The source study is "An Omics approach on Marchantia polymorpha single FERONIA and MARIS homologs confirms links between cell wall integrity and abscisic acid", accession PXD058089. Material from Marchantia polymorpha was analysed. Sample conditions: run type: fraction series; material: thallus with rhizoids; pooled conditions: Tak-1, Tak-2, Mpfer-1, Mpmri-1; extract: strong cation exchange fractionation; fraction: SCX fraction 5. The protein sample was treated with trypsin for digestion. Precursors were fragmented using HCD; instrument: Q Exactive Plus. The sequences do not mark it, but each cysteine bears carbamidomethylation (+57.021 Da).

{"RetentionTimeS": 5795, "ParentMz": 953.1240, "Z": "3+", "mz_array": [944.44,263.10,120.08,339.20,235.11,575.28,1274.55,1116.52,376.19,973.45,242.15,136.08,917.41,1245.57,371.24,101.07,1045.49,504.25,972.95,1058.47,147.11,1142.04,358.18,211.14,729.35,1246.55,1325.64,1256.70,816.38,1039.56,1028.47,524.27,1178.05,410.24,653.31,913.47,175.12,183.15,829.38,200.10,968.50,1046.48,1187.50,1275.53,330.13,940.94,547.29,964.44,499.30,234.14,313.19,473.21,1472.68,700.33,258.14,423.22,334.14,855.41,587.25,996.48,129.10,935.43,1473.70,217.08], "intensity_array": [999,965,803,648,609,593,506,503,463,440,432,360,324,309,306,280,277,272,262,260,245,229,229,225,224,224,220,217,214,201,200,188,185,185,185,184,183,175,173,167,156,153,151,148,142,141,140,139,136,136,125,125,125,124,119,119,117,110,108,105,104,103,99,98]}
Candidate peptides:
1. DFLQAPLQPLM[Oxidation]DNLEAQTYETFEK (0.99)
Matched intensity: 68% | Bonds covered: 15 of 23 | Neutral mass: 2856.350 Da | Residues whose order the peaks leave open: D1-F2, P6-Q8, P9-D12, N13-L14, F22-E23
Peak identities: 147.11 y1, 423.22 y3, 524.27 y4, 653.31 y5, 816.38 y6, 917.41 y7, 1045.49 y8, 1116.52 y9, 1245.57 y10, 1472.68 y12, 972.95 y16++, 1142.04 y19++, 263.10 b2, 376.19 b3, 504.25 b4, 575.28 b5, 913.47 b8, 129.10 y1-H2O, 258.14 y2-H2O, 1028.47 y8-NH3, 940.94 y16-CH4SO++, 964.44 y16-NH3++, 358.18 b3-H2O, 235.11 a2, 547.29 a5, 183.15 internal PL-CO, 200.10 internal QA, 211.14 internal PL, 242.15 internal LQ, 313.19 internal LQA, 339.20 internal PLQ, 410.24 internal LQAP, 473.21 internal PLM[Oxidation]D, 587.25 internal PLM[Oxidation]DN, 700.33 internal PLM[Oxidation]DNL, 101.07 Q immonium, 120.08 F immonium, 136.08 Y immonium, 973.45 y16++ 13C